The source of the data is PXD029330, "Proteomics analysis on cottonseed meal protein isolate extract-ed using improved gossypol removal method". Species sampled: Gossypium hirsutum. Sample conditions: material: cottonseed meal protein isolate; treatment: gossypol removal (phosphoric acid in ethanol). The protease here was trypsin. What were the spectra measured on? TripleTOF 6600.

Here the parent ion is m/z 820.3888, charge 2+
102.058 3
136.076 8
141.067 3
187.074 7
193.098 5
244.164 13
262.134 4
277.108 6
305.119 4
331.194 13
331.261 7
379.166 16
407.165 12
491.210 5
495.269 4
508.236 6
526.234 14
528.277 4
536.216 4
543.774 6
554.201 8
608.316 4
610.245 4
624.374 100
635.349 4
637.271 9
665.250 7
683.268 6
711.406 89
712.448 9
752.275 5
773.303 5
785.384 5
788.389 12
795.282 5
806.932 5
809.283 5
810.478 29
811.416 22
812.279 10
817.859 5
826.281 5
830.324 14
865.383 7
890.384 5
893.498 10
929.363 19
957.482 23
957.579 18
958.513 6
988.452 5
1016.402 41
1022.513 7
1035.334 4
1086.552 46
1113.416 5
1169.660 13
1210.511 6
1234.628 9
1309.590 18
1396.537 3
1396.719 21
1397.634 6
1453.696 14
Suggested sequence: GEGYFEM(+15.99)VSPPVSPK [almost certain]
Modifications: oxidation on M7 | Chemical formula: C74H110N16O24S | Theoretical neutral mass: 1638.7600 Da | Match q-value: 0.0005 | Neutral mass: 1638.763 Da
Peak identities: 244.164 is y2; 331.194 is y3; 624.374 is y6; 711.406 is y7; 810.478 is y8; 1086.552 is y10; 543.774 is y10²⁺; 1453.696 is y13; 187.074 is b2; 683.268 is b6; 929.363 is b8; 1016.402 is b9; 1210.511 is b11; 1309.590 is b12; 608.316 is y11-H2O²⁺; 536.216 is b5-H2O; 665.250 is b6-H2O; 812.279 is b7-H2O; 788.389 is precursor-CH4SO²⁺; 136.076 is Imm-Y